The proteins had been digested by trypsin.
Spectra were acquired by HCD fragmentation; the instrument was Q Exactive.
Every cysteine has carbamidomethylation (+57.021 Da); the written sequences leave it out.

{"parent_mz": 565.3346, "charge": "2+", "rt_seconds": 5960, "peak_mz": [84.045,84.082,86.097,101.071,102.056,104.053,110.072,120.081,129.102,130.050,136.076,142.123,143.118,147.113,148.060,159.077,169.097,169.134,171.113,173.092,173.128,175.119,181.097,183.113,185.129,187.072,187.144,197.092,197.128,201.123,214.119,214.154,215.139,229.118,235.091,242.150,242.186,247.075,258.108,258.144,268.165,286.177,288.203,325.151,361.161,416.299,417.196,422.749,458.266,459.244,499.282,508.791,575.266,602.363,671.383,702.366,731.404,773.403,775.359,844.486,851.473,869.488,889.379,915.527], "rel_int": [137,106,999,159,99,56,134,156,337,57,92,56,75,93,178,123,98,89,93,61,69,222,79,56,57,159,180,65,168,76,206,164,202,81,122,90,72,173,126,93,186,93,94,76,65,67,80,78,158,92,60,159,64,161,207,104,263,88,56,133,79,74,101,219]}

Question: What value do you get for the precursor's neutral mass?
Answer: Mass (neutral) 1128.655 Da, computed as (m/z − 1.00728) × 2.

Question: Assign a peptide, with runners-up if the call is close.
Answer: LTALEADKIR - 99%

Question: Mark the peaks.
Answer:
imm. E-H2O	84.045
imm. K-NH3	84.082
imm. L/I	86.097
imm. E	102.056
internal-AD-CO	159.077
internal-TA	173.092
y(1)	175.119
internal-AL	185.129
internal-AD	187.072
a(2)	187.144
b(2)-H2O	197.128
b(2)	215.139
internal-KI	242.186
b(3)-H2O	268.165
b(3)	286.177
y(2)	288.203
y(3)	416.299
y(7)^2	422.749
y(8)^2	458.266
y(9)^2	508.791
y(5)	602.363
y(6)	731.404
y(7)	844.486
y(8)	915.527

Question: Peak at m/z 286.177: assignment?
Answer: The peak at m/z 286.177 is the ion b(3), which here means the first 3 residues (LTA), charge 1+.